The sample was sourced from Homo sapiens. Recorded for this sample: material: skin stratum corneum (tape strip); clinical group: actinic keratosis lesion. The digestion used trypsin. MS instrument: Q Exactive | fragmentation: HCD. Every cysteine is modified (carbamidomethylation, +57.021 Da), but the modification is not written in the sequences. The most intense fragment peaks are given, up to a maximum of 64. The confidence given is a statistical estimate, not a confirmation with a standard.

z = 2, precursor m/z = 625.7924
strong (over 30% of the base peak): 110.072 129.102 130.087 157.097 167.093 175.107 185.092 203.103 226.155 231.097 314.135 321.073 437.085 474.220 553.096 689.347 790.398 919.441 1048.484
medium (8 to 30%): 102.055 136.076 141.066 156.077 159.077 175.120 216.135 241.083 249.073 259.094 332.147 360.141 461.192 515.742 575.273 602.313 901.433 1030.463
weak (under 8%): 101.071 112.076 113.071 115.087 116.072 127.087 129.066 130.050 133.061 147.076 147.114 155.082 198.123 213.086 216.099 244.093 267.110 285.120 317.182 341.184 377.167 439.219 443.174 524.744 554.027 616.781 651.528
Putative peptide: TTEETSKPKDD (confidence 0.99)
Modifications: none
Mass error: +2.3 ppm
Share of listed intensity explained: 57%
Bonds covered: 9 of 10
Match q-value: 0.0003
Observed mass: 1249.570 Da
Residues whose order the peaks leave open: none
Fragment annotation: 474.220 (y(4)), 203.103 (b(2)), 175.107 (a(2)), 185.092 (b(2)-H2O), 1048.484 (y(9)), 314.135 (b(3)-H2O), 790.398 (y(7)), 231.097 (internal TE), 919.441 (y(8)), 226.155 (internal KP), 689.347 (y(6)), 102.055 (immonium E), 216.135 (internal SK), 1030.463 (y(9)-H2O), 515.742 (y(9)-H2O 2+), 259.094 (internal EE), 360.141 (y(3)-NH3), 575.273 (y(10) 2+), 332.147 (b(3)), 461.192 (b(4)), 602.313 (y(5)), 901.433 (y(8)-H2O), 241.083 (internal EE-H2O), 249.073 (y(2)), 213.086 (internal TE-H2O), 524.744 (y(9) 2+), 616.781 (p-H2O 2+), 443.174 (b(4)-H2O), 377.167 (y(3)), 341.184 (internal PKD), 317.182 (internal TSK), 198.123 (internal SK-H2O)